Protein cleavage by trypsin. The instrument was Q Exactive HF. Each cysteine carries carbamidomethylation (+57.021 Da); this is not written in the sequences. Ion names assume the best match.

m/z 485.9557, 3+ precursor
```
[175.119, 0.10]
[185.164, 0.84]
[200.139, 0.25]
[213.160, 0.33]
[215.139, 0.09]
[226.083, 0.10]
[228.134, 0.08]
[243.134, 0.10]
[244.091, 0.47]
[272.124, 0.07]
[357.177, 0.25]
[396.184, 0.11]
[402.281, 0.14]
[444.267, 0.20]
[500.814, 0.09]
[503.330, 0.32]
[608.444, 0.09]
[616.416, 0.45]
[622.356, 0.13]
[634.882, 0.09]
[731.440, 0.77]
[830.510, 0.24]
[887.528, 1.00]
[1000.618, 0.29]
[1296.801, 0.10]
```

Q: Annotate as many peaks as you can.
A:
175.119: y1
185.164: a2
200.139: int(NL-CO)
213.160: b2
215.139: int(LT)
226.083: int(EN-H2O)
228.134: int(NL)
243.134: int(LE)
244.091: int(EN)
272.124: int(GVD)
357.177: int(LEN)
402.281: y3
444.267: y8(2+)
500.814: y9(2+)
503.330: y4
616.416: y5
622.356: y11(2+)
731.440: y6
830.510: y7
887.528: y8
1000.618: y9

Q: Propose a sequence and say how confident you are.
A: VLENLGVDLTKVR 99%

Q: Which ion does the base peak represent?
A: Assignment for m/z 887.528: y8, i.e. the last 8 residues (GVDLTKVR), charge 1+.

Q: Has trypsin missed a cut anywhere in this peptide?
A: The count is 1, after K11.

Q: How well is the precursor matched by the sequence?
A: The m/z calculates to 485.9558, so the error is -0.3 ppm.

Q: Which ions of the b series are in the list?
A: b2.